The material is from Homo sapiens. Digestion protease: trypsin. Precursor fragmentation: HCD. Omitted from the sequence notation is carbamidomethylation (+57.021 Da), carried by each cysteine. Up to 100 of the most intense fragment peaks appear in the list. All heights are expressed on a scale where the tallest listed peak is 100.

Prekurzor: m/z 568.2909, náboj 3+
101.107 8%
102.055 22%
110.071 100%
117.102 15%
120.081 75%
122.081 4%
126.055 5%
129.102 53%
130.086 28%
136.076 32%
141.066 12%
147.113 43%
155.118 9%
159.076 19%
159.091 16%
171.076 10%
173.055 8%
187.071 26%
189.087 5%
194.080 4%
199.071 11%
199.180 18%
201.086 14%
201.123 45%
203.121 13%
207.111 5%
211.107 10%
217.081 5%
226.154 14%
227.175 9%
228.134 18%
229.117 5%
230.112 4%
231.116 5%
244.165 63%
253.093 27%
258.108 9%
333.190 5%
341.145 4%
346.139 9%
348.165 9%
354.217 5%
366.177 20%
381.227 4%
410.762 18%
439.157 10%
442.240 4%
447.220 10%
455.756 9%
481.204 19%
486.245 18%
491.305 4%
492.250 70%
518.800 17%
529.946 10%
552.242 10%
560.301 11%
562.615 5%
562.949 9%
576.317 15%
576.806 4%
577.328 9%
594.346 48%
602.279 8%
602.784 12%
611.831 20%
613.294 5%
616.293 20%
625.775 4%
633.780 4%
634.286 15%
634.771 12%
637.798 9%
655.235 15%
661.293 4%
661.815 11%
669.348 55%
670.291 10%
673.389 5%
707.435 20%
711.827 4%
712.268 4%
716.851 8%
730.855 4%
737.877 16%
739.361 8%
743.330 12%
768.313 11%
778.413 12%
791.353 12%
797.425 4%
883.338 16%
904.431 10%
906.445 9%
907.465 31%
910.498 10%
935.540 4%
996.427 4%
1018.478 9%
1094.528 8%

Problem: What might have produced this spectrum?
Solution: DLHDAN[Deamidated]TDLIGRHPK, very strong

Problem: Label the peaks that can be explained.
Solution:
- 110.071: imm(H)
- 492.250: y13^3+
- 244.165: y2
- 669.348: y12^2+
- 129.102: y1-H2O
- 594.346: y5
- 201.123: a2
- 147.113: y1
- 130.086: y1-NH3
- 253.093: int(HD)
- 187.071: int(DA)
- 366.177: b3
- 707.435: y6
- 611.831: y11^2+
- 159.076: int(DA-CO)
- 481.204: b4
- 199.180: int(LI-CO)
- 410.762: y7^2+
- 518.800: y9^2+
- 883.338: b8
- 737.877: y13^2+
- 576.317: y10^2+
- 226.154: y2-H2O
- 199.071: int(N[Deamidated]T-H2O)
- 661.815: b12^2+
- 768.313: b7
- 529.946: y14^3+
- 211.107: b2-H2O
- 552.242: b5
- 439.157: int(HDAN[Deamidated])
- 577.328: y5-NH3
- 348.165: b3-H2O
- 227.175: int(LI)
- 562.949: precursor-NH3^3+ isotope
- 101.107: imm(K)
- 562.615: precursor-NH3^3+
- 189.087: int(N[Deamidated]T-CO)
- 229.117: b2
- 354.217: y6^2+
- 217.081: int(N[Deamidated]T)
- 935.540: y8
- 381.227: y3
- 996.427: b9